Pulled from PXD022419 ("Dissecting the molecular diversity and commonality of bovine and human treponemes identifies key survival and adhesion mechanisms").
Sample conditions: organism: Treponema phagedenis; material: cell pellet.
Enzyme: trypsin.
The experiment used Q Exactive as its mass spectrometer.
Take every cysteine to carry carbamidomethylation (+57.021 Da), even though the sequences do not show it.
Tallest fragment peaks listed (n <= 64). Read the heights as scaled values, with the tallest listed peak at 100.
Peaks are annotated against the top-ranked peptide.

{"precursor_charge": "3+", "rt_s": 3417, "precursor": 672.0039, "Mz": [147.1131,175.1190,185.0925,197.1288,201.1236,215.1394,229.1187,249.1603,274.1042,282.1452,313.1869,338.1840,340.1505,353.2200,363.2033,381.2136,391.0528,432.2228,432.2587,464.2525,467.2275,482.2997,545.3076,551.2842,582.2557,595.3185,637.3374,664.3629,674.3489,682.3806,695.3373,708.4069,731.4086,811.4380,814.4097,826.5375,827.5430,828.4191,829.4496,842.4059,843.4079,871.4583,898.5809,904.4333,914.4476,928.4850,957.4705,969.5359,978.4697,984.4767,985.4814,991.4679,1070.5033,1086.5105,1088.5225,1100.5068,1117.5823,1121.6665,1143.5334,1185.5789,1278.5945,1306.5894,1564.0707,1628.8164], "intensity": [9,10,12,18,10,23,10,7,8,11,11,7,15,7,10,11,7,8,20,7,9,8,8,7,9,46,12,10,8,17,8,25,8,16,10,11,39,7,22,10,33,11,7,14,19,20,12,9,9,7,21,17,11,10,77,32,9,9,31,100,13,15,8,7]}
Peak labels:
ion	m/z
y_5	595.32
b_11	1143.53
y_6	708.41
y_4	432.26
y_8	928.49
b_12	1306.59
a_12	1278.59
b_9	957.47
y_7	871.46
y_14++	814.41
y_1	175.12
b_10	1086.51
b_3	274.10
b_8	828.42
Potential peptides: {"TGDIGRLDEEGYLYLSGR": 0.99}
Molecular formula: C87H136N24O31 | Theoretical neutral mass: 2012.9803 Da | Precursor mass error: +4.7 ppm | Explained intensity: 23% | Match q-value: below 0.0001 | Order not fixed by the main ion series: T1-D3, G5-D8, L15-G17